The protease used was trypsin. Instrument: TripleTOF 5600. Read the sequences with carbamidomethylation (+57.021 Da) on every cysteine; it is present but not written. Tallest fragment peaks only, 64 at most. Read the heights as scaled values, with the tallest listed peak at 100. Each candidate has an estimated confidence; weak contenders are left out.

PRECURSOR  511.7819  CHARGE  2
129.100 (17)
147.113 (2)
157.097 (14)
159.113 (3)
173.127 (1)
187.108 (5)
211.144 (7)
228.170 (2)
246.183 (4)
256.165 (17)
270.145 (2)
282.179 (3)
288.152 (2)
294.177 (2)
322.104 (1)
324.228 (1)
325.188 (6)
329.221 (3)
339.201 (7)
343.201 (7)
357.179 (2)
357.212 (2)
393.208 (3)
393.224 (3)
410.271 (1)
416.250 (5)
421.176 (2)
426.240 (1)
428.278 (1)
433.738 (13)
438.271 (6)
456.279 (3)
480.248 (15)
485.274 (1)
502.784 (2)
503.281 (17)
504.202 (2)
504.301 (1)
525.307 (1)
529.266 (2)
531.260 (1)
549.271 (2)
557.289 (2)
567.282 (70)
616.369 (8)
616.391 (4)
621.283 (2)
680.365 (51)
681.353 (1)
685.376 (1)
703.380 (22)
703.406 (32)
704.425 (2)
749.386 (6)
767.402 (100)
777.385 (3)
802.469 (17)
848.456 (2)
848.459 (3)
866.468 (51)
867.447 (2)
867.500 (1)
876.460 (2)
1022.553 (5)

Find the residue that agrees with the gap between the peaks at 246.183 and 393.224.
gap=147.041; residue=methionine (M) with oxidation; residue mass=147.035

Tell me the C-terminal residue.
Lysine (K).

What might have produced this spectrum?
1. GVVSLSSM[+15.9949]VK (99%)

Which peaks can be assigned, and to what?
147.11: y1 +K | 246.18: y2 +V | 393.22: y3 +M[+15.9949] | 480.25: y4 +S | 567.28: y5 +S | 680.37: y6 +L | 767.40: y7 +S | 866.47: y8 +V | 433.74: y8 2+ | 157.10: b2 +GV | 256.17: b3 +V | 343.20: b4 +S | 456.28: b5 +L | 777.39: b8 +SSM[+15.9949] | 876.46: b9 +V | 329.22: y3-CH4SO | 416.25: y4-CH4SO | 503.28: y5-CH4SO | 549.27: y5-H2O | 616.37: y6-CH4SO | 703.41: y7-CH4SO | 749.39: y7-H2O | 802.47: y8-CH4SO | 848.46: y8-H2O | 325.19: b4-H2O | 438.27: b5-H2O | 525.31: b6-H2O | 129.10: a2 | 228.17: a3 | 848.46: a9 | 502.78: precursor-H2O 2+ | 1022.55: precursor | 159.11: int(VS-CO) | 187.11: int(VS) | 421.18: int(SSM[+15.9949]V)

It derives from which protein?
Hyperosmotically inducible protein (SAMN05444065_101110, A0AAQ1R9L2), residues 78 to 87 (shared; other genes: 3).